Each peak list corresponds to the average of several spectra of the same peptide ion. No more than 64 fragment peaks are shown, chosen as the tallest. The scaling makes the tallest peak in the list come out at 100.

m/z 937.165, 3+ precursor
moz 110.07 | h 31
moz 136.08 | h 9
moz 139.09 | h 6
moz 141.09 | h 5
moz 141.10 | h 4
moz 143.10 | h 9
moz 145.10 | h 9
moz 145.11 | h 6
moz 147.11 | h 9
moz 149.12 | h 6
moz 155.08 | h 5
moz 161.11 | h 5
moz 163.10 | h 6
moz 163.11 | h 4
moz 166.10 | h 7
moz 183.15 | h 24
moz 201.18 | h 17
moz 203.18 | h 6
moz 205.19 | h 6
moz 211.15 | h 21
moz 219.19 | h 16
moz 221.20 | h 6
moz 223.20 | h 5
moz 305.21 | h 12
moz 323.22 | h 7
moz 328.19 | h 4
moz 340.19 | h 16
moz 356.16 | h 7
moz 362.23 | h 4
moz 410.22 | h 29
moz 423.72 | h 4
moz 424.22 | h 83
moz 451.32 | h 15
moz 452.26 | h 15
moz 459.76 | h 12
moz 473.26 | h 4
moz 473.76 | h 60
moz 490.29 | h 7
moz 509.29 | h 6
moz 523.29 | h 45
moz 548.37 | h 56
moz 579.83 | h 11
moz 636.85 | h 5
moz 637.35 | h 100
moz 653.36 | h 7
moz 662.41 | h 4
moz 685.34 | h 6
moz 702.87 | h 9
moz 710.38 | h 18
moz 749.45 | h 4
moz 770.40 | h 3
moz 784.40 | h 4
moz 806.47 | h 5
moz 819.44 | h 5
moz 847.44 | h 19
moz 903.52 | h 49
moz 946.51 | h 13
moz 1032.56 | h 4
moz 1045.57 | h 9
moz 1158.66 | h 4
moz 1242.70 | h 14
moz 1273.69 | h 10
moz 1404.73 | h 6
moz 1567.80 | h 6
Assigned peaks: {"immonium H": 110.07, "immonium Y": 136.08, "internal PG": 155.08, "internal PL-CO": 183.15, "internal PL": 211.15, "whole tag": 305.21, "internal VID": 328.19, "internal PLE": 340.19, "internal PGSN": 356.16, "b1": 362.23, "b5 2+": 424.22, "y1": 451.32, "y6 2+": 452.26, "b6 2+": 473.76, "b2": 490.29, "b7 2+": 523.29, "y2": 548.37, "b8 2+": 579.83, "b9 2+": 637.35, "b3": 653.36, "y3": 662.41, "b10 2+": 702.87, "b4": 710.38, "y4": 749.45, "b11 2+": 784.40, "y5": 806.47, "a5": 819.44, "b5": 847.44, "y6": 903.52, "b6": 946.51, "y7": 1032.56, "b7": 1045.57, "b8": 1158.66, "y9": 1242.70, "b9": 1273.69, "b10": 1404.73, "b11": 1567.80}
Proposed sequence: [iTRAQ8plex]-GQYGHVVIDMYPLEPGSNPK[iTRAQ8plex]
How sure: 99%
Also possible: none in contention
Mods: an iTRAQ 8-plex tag on the N-terminus and an iTRAQ 8-plex tag on K20
Elemental formula: C113[13C]14H197N31[15N]2O36S
Monoisotopic mass: 2808.4730 Da
Intensity explained: 77%
Backbone bonds with an ion: 18 of 19
Protein's organism: Escherichia coli
Order taken from the database: P12-L13

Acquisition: The sample analysed here came from Escherichia coli. How were the ions fragmented? By HCD.